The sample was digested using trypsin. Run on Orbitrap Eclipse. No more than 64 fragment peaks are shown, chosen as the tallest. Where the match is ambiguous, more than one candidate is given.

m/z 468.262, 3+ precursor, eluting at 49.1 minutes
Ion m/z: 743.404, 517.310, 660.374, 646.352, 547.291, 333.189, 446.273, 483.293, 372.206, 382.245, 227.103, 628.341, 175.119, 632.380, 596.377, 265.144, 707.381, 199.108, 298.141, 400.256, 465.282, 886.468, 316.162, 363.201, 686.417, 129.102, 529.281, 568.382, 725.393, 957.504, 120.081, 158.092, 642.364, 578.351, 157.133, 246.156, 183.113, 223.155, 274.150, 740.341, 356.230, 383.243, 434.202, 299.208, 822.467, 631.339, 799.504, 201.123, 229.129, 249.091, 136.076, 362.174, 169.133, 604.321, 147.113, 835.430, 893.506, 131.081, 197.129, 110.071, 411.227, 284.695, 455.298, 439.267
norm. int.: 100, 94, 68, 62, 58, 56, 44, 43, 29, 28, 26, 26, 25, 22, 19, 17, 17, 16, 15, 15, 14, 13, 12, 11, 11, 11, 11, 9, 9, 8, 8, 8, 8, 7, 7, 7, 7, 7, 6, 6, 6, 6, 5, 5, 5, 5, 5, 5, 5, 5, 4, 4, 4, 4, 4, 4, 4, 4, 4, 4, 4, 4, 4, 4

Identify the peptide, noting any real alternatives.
{"KGLTM(ox)LPEAISAR": "near certain, 99%"}

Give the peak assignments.
y7 at 743.40, y5 at 517.31, b6 at 660.37, y6 at 646.35, b5 at 547.29, y3 at 333.19, y4 at 446.27, b5-CH4SO at 483.29, y7^2+ at 372.21, b4-H2O at 382.25, int PE at 227.10, y6-H2O at 628.34, y1 at 175.12, a6 at 632.38, b6-CH4SO at 596.38, b5-H2O^2+ at 265.14, int PE-CO at 199.11, int PEA at 298.14, b4 at 400.26, b8 at 886.47, y3-NH3 at 316.16, y7-H2O^2+ at 363.20, b5-H2O at 529.28, y7-H2O at 725.39, b9 at 957.50, y1-NH3 at 158.09, b6-H2O at 642.36, y2 at 246.16, int IS-H2O at 183.11, b5^2+ at 274.15, b3 at 299.21, b8-CH4SO at 822.47, int IS at 201.12, y2-NH3 at 229.13, int TM(ox) at 249.09, int LTM(ox) at 362.17, b9-CH4SO at 893.51, int LPEA at 411.23

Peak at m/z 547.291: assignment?
Ion: b5. m/z: 547.291. Corresponds to the first 5 residues (KGLTM), charge 1+.

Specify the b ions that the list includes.
b3, b4, b5, b6, b8 and b9.